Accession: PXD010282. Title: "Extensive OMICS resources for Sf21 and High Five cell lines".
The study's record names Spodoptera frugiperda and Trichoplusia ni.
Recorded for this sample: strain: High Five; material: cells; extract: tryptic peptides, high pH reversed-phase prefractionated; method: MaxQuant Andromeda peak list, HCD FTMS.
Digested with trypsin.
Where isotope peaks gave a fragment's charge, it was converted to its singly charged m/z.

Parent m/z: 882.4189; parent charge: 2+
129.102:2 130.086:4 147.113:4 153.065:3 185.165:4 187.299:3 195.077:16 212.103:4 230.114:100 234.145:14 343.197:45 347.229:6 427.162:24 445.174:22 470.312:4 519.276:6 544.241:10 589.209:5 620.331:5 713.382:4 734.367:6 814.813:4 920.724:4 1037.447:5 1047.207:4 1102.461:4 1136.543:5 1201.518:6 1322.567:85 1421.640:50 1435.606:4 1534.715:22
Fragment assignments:
129.102	y(1)-18
130.086	y(1)-17
147.113	y(1)
212.103	b(2)-18
230.114	b(2)
343.197	b(3)
1037.447	b(9)
1421.640	y(12)
1534.715	y(13)
Rank 1: TQLSFENGC(cam)VMRGHK
Reliability: 90%
Runners-up: none close
Formula: C73H118N24O23S2 | Share of listed intensity explained: 49% | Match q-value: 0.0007 | Precursor neutral mass: 1762.823 Da | Order not shown by the fragments: T1-Q2, S4-C9, V10-H14